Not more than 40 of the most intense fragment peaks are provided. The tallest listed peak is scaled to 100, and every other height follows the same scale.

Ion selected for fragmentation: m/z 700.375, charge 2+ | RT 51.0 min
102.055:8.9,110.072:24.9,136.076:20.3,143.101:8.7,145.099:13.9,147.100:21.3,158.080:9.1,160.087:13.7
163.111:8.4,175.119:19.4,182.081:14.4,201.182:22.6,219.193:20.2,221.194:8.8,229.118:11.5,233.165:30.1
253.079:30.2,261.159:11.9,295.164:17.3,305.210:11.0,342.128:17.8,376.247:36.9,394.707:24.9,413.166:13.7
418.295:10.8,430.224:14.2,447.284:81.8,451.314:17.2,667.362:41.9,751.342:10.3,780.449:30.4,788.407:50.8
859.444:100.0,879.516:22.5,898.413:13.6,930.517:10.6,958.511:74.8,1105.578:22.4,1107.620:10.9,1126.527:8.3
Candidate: [+304.2054]-AAPEDAVFIY [0.99]
Modified residues: an iTRAQ 8-plex tag on the N-terminus
Monoisotopic mass: 1398.7338 Da
Share of listed intensity explained: 56%
Cleavages seen: 7 of 9
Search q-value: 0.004
Precursor neutral mass: 1398.735 Da
Specificity: one end was not made by the enzyme
Order not fixed by the main ion series: P3-D5
Peak labels:
102.055:8.9 [Imm-E],110.072:24.9 [?],136.076:20.3 [Imm-Y],143.101:8.7 [?],145.099:13.9 [?],147.100:21.3 [?],158.080:9.1 [?],160.087:13.7 [?]
163.111:8.4 [?],175.119:19.4 [?],182.081:14.4 [y1],201.182:22.6 [?],219.193:20.2 [?],221.194:8.8 [?],229.118:11.5 [?],233.165:30.1 [FI-CO internal]
253.079:30.2 [?],261.159:11.9 [FI internal],295.164:17.3 [y2],305.210:11.0 [whole tag],342.128:17.8 [PED internal],376.247:36.9 [b1],394.707:24.9 [?],413.166:13.7 [APED internal]
418.295:10.8 [?],430.224:14.2 [?],447.284:81.8 [b2],451.314:17.2 [?],667.362:41.9 [?],751.342:10.3 [?],780.449:30.4 [?],788.407:50.8 [b5]
859.444:100.0 [b6],879.516:22.5 [?],898.413:13.6 [?],930.517:10.6 [a7],958.511:74.8 [b7],1105.578:22.4 [b8],1107.620:10.9 [?],1126.527:8.3 [?]

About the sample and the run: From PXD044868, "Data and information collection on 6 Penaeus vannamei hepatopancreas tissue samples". Sample: Penaeus vannamei. The sample: material: hepatopancreas; treatment: white spot syndrome virus infection; time: 12 h post infection. The proteins had been digested by trypsin. The instrument was Q Exactive HF.